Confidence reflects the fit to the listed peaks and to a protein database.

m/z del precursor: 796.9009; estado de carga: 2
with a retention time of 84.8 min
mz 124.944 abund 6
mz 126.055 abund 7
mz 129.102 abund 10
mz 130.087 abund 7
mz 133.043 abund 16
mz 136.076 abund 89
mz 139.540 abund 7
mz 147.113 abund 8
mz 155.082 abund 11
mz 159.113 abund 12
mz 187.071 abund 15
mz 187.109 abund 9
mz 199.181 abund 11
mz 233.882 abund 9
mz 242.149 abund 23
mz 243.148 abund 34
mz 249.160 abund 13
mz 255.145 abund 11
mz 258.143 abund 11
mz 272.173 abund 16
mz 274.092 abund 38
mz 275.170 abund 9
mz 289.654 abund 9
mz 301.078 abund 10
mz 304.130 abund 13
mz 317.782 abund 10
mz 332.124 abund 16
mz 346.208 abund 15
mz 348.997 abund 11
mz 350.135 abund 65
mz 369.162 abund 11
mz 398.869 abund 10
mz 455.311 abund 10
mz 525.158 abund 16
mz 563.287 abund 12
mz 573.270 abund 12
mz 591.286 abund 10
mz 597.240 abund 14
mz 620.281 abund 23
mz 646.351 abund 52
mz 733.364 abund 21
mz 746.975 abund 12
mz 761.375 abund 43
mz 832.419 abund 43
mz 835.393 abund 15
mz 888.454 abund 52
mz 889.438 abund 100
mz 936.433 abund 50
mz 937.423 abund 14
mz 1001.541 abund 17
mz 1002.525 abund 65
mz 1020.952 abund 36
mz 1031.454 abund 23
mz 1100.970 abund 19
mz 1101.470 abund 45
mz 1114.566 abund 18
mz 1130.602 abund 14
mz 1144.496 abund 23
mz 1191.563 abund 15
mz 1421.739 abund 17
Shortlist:
#1 EGYLQIGAN(+0.98)TQAAQK	98%
Mods: deamidation on N9 | Formula: C68H109N19O25 | Precursor mass error: +1.9 ppm | Bonds covered: 10 of 14 | Protein match: Liver carboxylesterase 1 (CES1, P23141) | Residues: 524-538 | Species: Homo sapiens | Neutral mass: 1591.787 Da
Peaks accounted for:
889.438,y9
136.076,immonium Y
350.135,b3
1002.525,y10
646.351,y6
761.375,b7
832.419,b8
242.149,int(LQ)
332.124,b3-H2O
346.208,y3
187.071,b2
573.270,b5-H2O
258.143,y2-NH3
129.102,y1-H2O
275.170,y2
147.113,y1
130.087,y1-NH3

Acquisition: This one is from Homo sapiens. Experimental condition: material: omental adipose tissue; method: label-free, Q Exactive. Enzyme: trypsin. Fragmentation mode: HCD.